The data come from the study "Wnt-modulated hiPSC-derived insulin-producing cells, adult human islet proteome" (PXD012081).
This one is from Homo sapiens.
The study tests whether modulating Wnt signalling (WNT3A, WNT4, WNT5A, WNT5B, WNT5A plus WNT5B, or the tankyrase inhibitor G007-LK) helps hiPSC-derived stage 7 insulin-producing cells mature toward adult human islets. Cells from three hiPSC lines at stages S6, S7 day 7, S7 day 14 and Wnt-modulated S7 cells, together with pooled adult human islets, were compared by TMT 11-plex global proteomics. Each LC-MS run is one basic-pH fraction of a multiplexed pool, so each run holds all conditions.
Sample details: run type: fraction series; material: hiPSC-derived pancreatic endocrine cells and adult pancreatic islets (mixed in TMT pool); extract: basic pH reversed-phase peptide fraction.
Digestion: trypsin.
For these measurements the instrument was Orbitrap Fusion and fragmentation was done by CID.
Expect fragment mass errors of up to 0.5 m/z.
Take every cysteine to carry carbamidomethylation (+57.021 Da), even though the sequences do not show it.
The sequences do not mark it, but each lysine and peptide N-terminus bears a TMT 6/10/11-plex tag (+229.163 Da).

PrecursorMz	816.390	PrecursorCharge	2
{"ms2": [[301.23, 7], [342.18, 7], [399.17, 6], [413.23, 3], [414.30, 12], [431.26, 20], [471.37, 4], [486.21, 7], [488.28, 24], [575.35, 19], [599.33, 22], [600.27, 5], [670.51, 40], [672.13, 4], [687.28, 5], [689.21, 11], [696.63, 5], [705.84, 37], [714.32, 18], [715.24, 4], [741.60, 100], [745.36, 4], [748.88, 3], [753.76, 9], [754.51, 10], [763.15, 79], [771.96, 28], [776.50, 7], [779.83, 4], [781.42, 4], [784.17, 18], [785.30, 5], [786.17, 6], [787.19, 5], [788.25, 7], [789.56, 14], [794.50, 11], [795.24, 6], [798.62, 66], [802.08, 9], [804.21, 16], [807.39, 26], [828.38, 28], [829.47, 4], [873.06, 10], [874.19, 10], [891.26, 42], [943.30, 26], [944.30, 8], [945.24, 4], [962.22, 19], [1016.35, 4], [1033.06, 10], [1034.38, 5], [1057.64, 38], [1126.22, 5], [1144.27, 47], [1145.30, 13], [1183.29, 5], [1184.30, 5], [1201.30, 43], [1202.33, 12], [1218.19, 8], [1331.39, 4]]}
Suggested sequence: ALGQAASDNSGPEDA
Certainty: near certain
PTMs: only the fixed ones | Elemental formula: C63[13C]4H107N18[15N]O28 | Explained intensity: 55% | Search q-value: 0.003 | Neutral mass: 1630.765 Da | Cleavage: one end was not made by the enzyme | Residues whose order the peaks leave open: P12-A15
Peak identities: [(741.60, "b6"), (1144.27, "b10 or y12-NH3"), (1201.30, "b11 or y13-NH3"), (891.26, "y9"), (670.51, "b5"), (1057.64, "b9"), (828.38, "b7"), (807.39, "precursor-H2O^2"), (943.30, "b8"), (488.28, "y5"), (599.33, "b4"), (431.26, "y4"), (962.22, "y10"), (575.35, "y6"), (804.21, "y8"), (414.30, "b2"), (689.21, "y7"), (301.23, "b1"), (786.17, "y8-H2O"), (600.27, "b4 iso1"), (672.13, "y7-NH3"), (1331.39, "y14"), (1016.35, "y11-NH3"), (471.37, "b3"), (829.47, "b7 iso1"), (413.23, "y4-H2O")]